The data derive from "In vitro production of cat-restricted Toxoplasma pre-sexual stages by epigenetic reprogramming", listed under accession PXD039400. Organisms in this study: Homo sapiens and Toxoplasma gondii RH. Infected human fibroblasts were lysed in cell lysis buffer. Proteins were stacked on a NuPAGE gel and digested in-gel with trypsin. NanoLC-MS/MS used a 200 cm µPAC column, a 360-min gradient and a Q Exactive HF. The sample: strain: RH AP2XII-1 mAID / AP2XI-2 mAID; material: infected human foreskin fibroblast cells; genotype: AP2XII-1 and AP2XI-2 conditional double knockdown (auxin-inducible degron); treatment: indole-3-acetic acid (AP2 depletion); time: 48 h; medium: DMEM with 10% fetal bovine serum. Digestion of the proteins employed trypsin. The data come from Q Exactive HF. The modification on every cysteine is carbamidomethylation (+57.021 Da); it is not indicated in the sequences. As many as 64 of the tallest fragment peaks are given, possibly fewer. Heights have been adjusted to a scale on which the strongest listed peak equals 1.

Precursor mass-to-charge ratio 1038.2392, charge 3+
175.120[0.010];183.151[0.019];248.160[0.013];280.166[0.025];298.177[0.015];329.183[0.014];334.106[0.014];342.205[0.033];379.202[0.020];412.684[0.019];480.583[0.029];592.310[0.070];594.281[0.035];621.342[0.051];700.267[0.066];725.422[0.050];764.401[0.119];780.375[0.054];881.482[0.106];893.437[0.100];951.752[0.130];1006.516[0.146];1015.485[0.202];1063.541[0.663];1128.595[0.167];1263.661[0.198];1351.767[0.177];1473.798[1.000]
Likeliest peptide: GVTSSQVQDLLLLDVAPLSLGLETAGGVMTK (highly likely, 90%)
Modifications: none; Elemental formula: C136H234N34O46S; Precursor mass error: +7.1 ppm; Backbone bonds with an ion: 10 of 30; Protein match: Heat shock protein 70, putative (BN1205_021100, A0A0F7V4M1); Protein positions: 384-414; Taxon: Toxoplasma gondii; Measured neutral mass: 3111.696 Da
Peak annotations: 248.160 (y2); 280.166 (internal-PLS-H2O); 298.177 (internal-PLS); 379.202 (y3); 592.310 (y6); 764.401 (y8); 893.437 (y9); 1006.516 (y10); 1063.541 (y11); 1128.595 (b11); 1263.661 (y13); 1473.798 (y15)